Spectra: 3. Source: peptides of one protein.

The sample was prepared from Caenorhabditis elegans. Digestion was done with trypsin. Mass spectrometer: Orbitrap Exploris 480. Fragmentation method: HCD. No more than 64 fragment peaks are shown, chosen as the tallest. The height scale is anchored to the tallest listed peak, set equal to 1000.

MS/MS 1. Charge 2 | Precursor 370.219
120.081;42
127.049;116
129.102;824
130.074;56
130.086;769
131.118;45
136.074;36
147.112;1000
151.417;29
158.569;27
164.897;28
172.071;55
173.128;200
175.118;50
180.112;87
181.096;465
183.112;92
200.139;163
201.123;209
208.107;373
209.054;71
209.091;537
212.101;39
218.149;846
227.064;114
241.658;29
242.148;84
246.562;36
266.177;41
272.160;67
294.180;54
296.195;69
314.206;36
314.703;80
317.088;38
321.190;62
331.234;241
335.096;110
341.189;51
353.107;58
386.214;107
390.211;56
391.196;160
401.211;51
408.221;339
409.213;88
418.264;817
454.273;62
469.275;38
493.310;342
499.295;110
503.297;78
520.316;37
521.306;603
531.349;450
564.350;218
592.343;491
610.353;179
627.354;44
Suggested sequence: (-17.03)-QPLSLAK
Match confidence: 90%
Peaks accounted for:
| m/z | ion |
|---|---|
| 129.102 | y1-H2O |
| 130.086 | y1-NH3 |
| 147.112 | y1 |
| 181.096 | a2 |
| 200.139 | y2-H2O |
| 201.123 | y2-NH3 |
| 209.091 | b2 |
| 218.149 | y2 |
| 266.177 | y5^2+ |
| 272.160 | internal SLA |
| 294.180 | a3 |
| 314.206 | y3-NH3 |
| 314.703 | y6^2+ |
| 331.234 | y3 |
| 391.196 | b4-H2O |
| 418.264 | y4 |
| 531.349 | y5 |

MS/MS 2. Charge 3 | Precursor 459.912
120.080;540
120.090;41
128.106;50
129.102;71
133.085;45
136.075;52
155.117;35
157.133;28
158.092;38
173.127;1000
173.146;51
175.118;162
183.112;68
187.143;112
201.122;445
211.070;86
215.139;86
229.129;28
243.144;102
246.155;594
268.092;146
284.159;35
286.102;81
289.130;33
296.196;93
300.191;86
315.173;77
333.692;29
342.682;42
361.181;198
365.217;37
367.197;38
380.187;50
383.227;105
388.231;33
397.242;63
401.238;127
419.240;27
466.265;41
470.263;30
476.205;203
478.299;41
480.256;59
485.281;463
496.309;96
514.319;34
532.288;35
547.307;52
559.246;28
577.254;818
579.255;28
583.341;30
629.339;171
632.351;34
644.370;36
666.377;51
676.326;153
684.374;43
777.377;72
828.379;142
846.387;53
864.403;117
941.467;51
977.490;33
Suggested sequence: TVVTLSTVTDDAR
Match confidence: 99%
Peaks accounted for:
| m/z | ion |
|---|---|
| 158.092 | y1-NH3 |
| 173.127 | a2 |
| 175.118 | y1 |
| 183.112 | b2-H2O |
| 187.143 | internal TL-CO |
| 201.122 | b2 |
| 215.139 | internal TL |
| 229.129 | y2-NH3 |
| 246.155 | y2 |
| 289.130 | y5^2+ |
| 300.191 | b3 |
| 361.181 | y3 |
| 380.187 | y7-H2O^2+ |
| 383.227 | b4-H2O |
| 401.238 | b4 |
| 476.205 | y4 |
| 496.309 | b5-H2O |
| 514.319 | b5 |
| 559.246 | y5-H2O |
| 577.254 | y5 |
| 583.341 | b6-H2O |
| 676.326 | y6 |
| 777.377 | y7 |
| 846.387 | y8-H2O |
| 864.403 | y8 |
| 977.490 | y9 |

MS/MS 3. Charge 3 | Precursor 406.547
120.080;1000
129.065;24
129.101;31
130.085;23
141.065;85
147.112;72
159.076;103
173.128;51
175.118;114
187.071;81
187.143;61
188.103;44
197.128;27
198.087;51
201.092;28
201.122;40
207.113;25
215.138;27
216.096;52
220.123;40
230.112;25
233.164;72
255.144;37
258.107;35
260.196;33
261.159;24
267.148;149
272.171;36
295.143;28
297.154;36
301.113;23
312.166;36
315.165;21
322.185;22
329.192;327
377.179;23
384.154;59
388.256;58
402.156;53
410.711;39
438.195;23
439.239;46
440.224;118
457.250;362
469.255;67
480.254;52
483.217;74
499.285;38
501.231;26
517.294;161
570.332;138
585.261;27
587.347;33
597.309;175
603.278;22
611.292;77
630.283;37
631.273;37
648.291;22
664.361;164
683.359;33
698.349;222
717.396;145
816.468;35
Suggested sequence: GENTVFLQGPR
Match confidence: 99%
Peaks accounted for:
| m/z | ion |
|---|---|
| 120.080 | imm(F) |
| 159.076 | a2 |
| 173.128 | internal TV-CO |
| 175.118 | y1 |
| 187.071 | b2 |
| 188.103 | internal NT-CO |
| 198.087 | internal NT-H2O |
| 201.122 | internal TV |
| 216.096 | internal NT |
| 233.164 | internal FL-CO |
| 255.144 | y2-NH3 |
| 261.159 | internal FL |
| 272.171 | y2 |
| 297.154 | internal NTV-H2O |
| 301.113 | b3 |
| 312.166 | y3-NH3 |
| 315.165 | internal NTV |
| 329.192 | y3 |
| 384.154 | b4-H2O |
| 402.156 | b4 |
| 439.239 | y4-H2O |
| 440.224 | y4-NH3 |
| 457.250 | y4 |
| 483.217 | b5-H2O |
| 501.231 | b5 |
| 570.332 | y5 |
| 630.283 | b6-H2O |
| 631.273 | b6-NH3 |
| 648.291 | b6 |
| 717.396 | y6 |
| 816.468 | y7 |

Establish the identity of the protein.
Large ribosomal subunit protein eL18 (rpl-18, O45946).

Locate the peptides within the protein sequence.
QPLSLAK (59-65), TVVTLSTVTDDAR (79-91), GENTVFLQGPR (133-143).

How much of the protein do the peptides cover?
16% coverage, from 31 of 188 residues.